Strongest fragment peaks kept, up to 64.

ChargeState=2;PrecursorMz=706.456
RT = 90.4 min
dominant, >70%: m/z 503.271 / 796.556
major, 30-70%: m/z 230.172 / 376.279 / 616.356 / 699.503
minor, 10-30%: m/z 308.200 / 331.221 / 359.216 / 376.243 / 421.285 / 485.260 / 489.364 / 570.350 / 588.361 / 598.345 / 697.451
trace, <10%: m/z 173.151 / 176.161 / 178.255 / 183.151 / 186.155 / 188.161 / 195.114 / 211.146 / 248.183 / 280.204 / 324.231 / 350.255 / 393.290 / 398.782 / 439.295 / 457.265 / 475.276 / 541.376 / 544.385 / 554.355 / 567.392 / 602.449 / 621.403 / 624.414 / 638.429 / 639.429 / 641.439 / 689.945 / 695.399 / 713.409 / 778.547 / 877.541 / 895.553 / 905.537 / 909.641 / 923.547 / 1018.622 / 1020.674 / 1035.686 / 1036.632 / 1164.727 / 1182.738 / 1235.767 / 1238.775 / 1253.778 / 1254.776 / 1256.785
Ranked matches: none found

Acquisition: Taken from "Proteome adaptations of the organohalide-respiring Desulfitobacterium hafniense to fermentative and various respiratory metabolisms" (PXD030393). Derived from Desulfitobacterium hafniense DCB-2. Experimental condition: strain: DCB-2; material: cells; extract: OFF-Gel peptide fraction; fraction: 06. Proteins were digested with trypsin. Mass spectrometer: Orbitrap Fusion Lumos. Fragmentation method: HCD.